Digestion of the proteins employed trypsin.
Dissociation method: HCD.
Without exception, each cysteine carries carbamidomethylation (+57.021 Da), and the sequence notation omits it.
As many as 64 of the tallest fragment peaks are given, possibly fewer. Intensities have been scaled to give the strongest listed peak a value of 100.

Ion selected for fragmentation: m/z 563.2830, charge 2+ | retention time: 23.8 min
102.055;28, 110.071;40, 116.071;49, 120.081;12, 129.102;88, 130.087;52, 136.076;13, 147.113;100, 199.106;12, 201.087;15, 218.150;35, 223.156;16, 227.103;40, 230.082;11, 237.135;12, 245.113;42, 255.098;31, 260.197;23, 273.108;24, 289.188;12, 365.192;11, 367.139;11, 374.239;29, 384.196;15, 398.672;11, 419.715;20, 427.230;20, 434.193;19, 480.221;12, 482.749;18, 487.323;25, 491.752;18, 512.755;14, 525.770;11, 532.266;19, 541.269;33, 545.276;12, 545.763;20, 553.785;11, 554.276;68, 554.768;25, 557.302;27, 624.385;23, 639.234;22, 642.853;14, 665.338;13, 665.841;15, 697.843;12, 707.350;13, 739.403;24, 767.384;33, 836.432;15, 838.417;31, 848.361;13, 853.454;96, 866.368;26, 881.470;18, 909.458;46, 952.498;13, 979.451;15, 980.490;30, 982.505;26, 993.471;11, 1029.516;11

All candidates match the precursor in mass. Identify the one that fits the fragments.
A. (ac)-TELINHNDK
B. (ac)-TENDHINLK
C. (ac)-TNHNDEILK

B, peptide (ac)-TENDHINLK. Matches among the b and y ions: 7 for A, 14 for B and 6 for C.

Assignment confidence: near certain
Ion assignments:
102.055,imm. E
110.071,imm. H
116.071,a1
129.102,y1-H2O
130.087,y1-NH3
147.113,y1
245.113,a2
255.098,b2-H2O
260.197,y2
273.108,b2
365.192,int(HIN)
367.139,int(NDH)
374.239,y3
427.230,y7^2+
480.221,int(NDHI)
482.749,y8-H2O^2+
487.323,y4
491.752,y8^2+
554.276,precursor-H2O^2+
554.768,precursor-NH3^2+
624.385,y5
639.234,b5
739.403,y6
836.432,y7-NH3
848.361,b7-H2O
853.454,y7
866.368,b7
979.451,b8
982.505,y8